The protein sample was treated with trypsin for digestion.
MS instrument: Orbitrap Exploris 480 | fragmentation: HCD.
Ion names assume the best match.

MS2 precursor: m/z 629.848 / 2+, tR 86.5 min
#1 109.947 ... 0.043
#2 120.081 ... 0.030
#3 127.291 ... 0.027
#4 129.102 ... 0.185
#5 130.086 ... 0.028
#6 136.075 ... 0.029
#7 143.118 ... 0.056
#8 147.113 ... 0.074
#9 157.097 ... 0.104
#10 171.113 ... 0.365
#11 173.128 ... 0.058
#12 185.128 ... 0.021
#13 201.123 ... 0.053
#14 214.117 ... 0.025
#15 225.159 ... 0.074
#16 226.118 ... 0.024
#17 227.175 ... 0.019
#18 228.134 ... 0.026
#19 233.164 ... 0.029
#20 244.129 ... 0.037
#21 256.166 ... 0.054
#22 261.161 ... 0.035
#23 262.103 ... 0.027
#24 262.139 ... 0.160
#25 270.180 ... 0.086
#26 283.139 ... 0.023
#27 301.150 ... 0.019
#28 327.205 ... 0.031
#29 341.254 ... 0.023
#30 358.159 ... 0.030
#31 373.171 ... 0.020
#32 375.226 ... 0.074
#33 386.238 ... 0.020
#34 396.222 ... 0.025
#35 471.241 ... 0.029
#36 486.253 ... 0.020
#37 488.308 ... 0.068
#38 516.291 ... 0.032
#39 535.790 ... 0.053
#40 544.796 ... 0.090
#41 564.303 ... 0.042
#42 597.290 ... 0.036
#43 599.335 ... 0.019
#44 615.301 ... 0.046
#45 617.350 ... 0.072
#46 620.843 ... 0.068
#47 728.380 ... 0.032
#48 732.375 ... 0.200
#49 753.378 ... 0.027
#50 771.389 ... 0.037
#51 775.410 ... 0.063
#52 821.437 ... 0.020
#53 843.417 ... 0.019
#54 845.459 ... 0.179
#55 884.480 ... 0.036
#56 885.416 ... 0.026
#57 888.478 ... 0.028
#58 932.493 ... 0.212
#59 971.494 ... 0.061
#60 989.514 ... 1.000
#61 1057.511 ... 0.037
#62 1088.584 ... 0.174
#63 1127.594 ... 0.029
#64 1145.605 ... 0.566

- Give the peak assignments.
  147.113 = y1+ | 262.139 = y2+ | 375.226 = y3+ | 488.308 = y4+ | 617.350 = y5+ | 732.375 = y6+ | 845.459 = y7+ | 932.493 = y8+ | 989.514 = y9+ | 1088.584 = y10+ | 544.796 = y10++ | 1145.605 = y11+ | 171.113 = b2+ | 270.180 = b3+ | 327.205 = b4+ | 771.389 = b8+ | 884.480 = b9+ | 129.102 = y1-H2O+ | 130.086 = y1-NH3+ | 244.129 = y2-H2O+ | 599.335 = y5-H2O+ | 486.253 = y9-H2O++ | 535.790 = y10-H2O++ | 1127.594 = y11-H2O+ | 564.303 = y11-H2O++ | 396.222 = b5-H2O+ | 753.378 = b8-H2O+ | 143.118 = a2+ | 620.843 = prec-H2O++ | 157.097 = int(GV) | 173.128 = int(SL-CO) | 201.123 = int(SL) | 214.117 = int(GVG) | 227.175 = int(LI) | 301.150 = int(GVGS) | 358.159 = int(LDE) | 373.171 = int(GSLD) | 471.241 = int(LDEL)

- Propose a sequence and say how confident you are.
  IGVGSLDELIDK (99%)

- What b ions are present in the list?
  b2, b3, b4, b8 and b9.